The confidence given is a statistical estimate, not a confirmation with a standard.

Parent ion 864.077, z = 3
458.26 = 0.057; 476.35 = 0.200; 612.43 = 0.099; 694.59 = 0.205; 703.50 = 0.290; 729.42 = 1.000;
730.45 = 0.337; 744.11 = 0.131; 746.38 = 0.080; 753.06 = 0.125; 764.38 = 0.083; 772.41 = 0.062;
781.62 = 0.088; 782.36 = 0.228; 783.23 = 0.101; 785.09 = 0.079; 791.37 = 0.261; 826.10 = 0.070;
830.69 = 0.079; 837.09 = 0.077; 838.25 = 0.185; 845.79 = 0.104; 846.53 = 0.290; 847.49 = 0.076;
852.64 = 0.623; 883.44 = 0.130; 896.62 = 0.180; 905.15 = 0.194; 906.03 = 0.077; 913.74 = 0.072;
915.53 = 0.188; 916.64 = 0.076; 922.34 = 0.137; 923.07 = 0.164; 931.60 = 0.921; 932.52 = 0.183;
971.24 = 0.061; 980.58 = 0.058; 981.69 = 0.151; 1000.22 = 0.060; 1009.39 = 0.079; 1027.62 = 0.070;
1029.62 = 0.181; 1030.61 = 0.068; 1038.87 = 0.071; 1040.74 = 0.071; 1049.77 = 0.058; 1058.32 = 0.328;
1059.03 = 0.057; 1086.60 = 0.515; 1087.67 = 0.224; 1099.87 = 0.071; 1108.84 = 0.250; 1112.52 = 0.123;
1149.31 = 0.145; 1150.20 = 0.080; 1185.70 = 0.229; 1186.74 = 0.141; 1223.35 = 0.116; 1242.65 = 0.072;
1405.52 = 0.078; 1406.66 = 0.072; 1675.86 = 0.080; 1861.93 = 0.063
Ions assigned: y4 (476.35), y7 (729.42), y8 (915.53), y9 (1029.62), y10 (1086.60), y11 (1185.70), y15 2+ (826.10), y17 2+ (905.15), b7 (782.36), b8 (883.44), b10 (1027.62), b12 (1242.65), b13 (1405.52), b13 2+ (703.50), b14 2+ (753.06), b15 2+ (781.62), b16 (1675.86), b16 2+ (838.25), b17 (1861.93), b17 2+ (931.60), b20 2+ (1058.32), b21 2+ (1108.84), b7-H2O (764.38), b10-H2O (1009.39), b13-H2O 2+ (694.59), b14-H2O 2+ (744.11), b15-H2O 2+ (772.41), b22-H2O 2+ (1149.31), b9-H2O or b17-H2O 2+ (922.34), y21-NH3 2+ or y21-H2O 2+ (1112.52), y7 iso1 (730.45), b7 iso1 (783.23), y8 iso1 (916.64), y9 iso1 (1030.61), y10 iso1 (1087.67), y11 iso1 (1186.74), b13 iso1 (1406.66)
Best candidate: TTM(+15.99)FN(+0.98)GLTGSSQYVGNWPGVTVEK, 90%
Modified residues: oxidation on M3 and deamidation on N5; Molecular formula: C114H172N28O39S; Theoretical neutral mass: 2589.2057 Da; Explained intensity: 69%

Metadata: Species of origin: Clostridioides difficile 050-P50-2011. Sample details: material: cells (cytoplasmic proteome); genotype: wild type; treatment: low iron; dose: 0.2 µM iron; time: exponential growth phase; medium: Clostridium difficile minimal medium (CDMM). The enzyme used for digestion was trypsin. Instrument: LTQ Orbitrap Elite (fragmentation by CID). Expect fragment mass errors of up to 0.5 m/z.